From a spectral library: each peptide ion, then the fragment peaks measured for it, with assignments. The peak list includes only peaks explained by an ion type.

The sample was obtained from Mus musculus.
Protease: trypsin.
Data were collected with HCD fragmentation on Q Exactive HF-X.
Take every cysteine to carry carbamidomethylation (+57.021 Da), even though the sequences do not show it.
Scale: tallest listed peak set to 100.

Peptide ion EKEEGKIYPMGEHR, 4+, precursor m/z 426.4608
- 498.243[100] [y4+]
- 363.670[81] [y6++]
- 312.180[77] [y2+]
- 110.072[66] [Imm-H]
- 258.145[65] [b2+]
- 175.120[60] [y1+]
- 136.076[51] [Imm-Y]
- 102.055[50] [a1+]
- 104.053[45] [Imm-M]
- 240.135[44] [b2-H2O+]
- 480.246[42] [b8-H2O++]
- 422.214[37] [prec-H2O++++ 13C]
- 387.189[30] [b3+]
- 421.959[29] [prec-H2O++++]
- 462.271[29] [internal-GKIY]
- 629.284[28] [y5+]
Reliability: 99%